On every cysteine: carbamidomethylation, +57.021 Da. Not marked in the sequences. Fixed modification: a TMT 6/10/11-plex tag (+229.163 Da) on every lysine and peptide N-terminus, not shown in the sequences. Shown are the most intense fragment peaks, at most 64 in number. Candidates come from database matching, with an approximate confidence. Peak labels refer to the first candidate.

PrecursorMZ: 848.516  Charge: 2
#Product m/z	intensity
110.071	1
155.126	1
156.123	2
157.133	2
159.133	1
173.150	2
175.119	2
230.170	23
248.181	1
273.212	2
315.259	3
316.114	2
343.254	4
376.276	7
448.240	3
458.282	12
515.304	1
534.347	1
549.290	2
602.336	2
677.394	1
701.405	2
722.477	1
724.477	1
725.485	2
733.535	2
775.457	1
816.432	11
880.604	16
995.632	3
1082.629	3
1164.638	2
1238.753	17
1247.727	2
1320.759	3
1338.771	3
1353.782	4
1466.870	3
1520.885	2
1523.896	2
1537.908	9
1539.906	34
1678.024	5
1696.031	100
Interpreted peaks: whole tag (230.170), a1 (315.259), b1 (343.254), y1 (376.276), b2 (458.282), b3 (515.304), b4 (602.336), y8²⁺ (677.394), b5 (701.405), y2 (733.535), b6 (816.432), y3 (880.604), y4 (995.632), y7 (1238.753), b8 (1320.759), y8 (1353.782), p (1696.031)
Top candidate: LDGSVDFKK
Probability: 0.99
Modified residues: only the fixed ones
Theoretical neutral mass: 1695.0176 Da
Share of listed intensity explained: 69%
Bonds covered: 8 of 8
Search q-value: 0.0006
Protein's organism: Homo sapiens
Measured neutral mass: 1695.017 Da

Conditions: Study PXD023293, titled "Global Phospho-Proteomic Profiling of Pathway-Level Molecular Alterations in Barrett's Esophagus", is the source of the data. Sample species: Homo sapiens. Experimental condition: material: esophageal biopsy; multiplexed: Barrett's esophagus, paired adjacent normal and non-Barrett's control biopsies. Proteolytic enzyme: trypsin. Run on Q Exactive HF-X. Fragment m/z values are singly charged equivalents where a charge could be assigned, and as recorded otherwise.